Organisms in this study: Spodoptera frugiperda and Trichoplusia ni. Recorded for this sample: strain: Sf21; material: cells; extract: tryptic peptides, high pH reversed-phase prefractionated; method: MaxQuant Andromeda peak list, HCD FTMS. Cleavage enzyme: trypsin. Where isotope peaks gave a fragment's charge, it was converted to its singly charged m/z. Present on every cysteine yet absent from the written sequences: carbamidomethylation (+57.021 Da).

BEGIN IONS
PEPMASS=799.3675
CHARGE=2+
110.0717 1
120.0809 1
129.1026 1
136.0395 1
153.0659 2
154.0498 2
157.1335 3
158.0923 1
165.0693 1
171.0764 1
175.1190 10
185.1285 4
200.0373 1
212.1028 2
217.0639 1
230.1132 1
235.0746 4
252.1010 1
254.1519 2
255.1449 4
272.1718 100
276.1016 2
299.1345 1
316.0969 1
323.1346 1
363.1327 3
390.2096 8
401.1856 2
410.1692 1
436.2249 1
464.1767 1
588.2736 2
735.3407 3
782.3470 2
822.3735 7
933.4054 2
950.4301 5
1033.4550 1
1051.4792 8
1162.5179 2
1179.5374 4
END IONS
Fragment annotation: 175.1190 y1, 272.1718 y2, 588.2736 y5, 735.3407 y6, 822.3735 y7, 950.4301 y8, 1051.4792 y9, 1179.5374 y10, 185.1285 b2, 158.0923 y1-17, 255.1449 y2-17, 933.4054 y8-17, 1162.5179 y10-17, 254.1519 b3-18, 401.1856 b4-18, 157.1335 a2, 212.1028 QT-18 internal, 217.0639 SM[Oxidation]-18 internal, 230.1132 QT internal, 235.0746 SM[Oxidation] internal, 276.1016 M[Oxidation]Q internal, 363.1327 SM[Oxidation]Q internal, 464.1767 FNSD internal, 120.0809 immonium F
Candidate: LASM[Oxidation]QTQSFNSDPR
Chance of being right: 0.99
PTMs: oxidation on M4
Formula: C65H104N20O25S
Share of listed intensity explained: 85%
Bond coverage: 9 of 13
Observed mass: 1596.720 Da
Order not shown by the fragments: L1-A2, S3-M4, N10-D12